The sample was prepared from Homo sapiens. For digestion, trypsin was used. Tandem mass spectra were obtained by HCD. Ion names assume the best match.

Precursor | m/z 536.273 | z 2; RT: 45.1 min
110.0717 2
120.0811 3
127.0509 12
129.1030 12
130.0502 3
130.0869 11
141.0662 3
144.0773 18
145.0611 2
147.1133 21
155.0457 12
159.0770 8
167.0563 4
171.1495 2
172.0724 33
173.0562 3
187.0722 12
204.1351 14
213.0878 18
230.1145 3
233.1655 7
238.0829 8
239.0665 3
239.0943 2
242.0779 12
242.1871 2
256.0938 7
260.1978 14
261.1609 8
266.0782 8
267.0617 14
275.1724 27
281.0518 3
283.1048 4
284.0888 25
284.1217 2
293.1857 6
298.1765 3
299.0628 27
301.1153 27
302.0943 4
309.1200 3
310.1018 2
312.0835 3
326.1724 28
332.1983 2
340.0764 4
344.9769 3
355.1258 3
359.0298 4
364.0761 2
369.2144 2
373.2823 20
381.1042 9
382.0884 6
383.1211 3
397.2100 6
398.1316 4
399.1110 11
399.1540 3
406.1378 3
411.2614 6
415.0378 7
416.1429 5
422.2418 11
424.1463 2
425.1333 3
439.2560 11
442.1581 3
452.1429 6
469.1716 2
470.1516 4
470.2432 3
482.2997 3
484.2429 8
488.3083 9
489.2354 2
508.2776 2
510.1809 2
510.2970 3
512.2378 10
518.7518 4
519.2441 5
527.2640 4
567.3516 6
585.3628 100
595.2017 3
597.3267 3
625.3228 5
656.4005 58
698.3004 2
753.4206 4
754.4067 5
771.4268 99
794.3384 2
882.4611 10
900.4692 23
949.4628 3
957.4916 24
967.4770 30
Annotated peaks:
y1: 147.1133
y2: 260.1978
y3: 373.2823
y4: 488.3083
y5: 585.3628
y5++: 293.1857
y6: 656.4005
y7: 771.4268
y8: 900.4692
y9: 957.4916
b2: 172.0724
b3: 301.1153
b4: 416.1429
y1-H2O: 129.1030
y1-NH3: 130.0869
y2-H2O: 242.1871
y5-H2O: 567.3516
y7-H2O: 753.4206
y7-NH3: 754.4067
y8-H2O: 882.4611
y9-H2O++: 470.2432
b2-NH3: 155.0457
b3-H2O: 283.1048
b3-NH3: 284.0888
b4-H2O: 398.1316
b5-H2O: 469.1716
b5-NH3: 470.1516
b8-H2O: 794.3384
a2: 144.0773
prec-H2O++: 527.2640
int. GE-CO: 159.0770
int. GE: 187.0722
int. PD: 213.0878
int. PDL: 326.1724
int. APDL: 397.2100
int. DAPD: 399.1540
int. PDLL: 439.2560
Top candidate: NGEDAPDLLK [99%]
Molecular formula: C45H74N12O18; Theoretical neutral mass: 1070.5244 Da; Matched intensity: 64%; Bonds covered: 9 of 9; Protein match: Sodium-dependent phosphate transport protein 2B (SLC34A2, O95436); Species: Homo sapiens; Precursor neutral mass: 1070.531 Da; Order taken from the database: none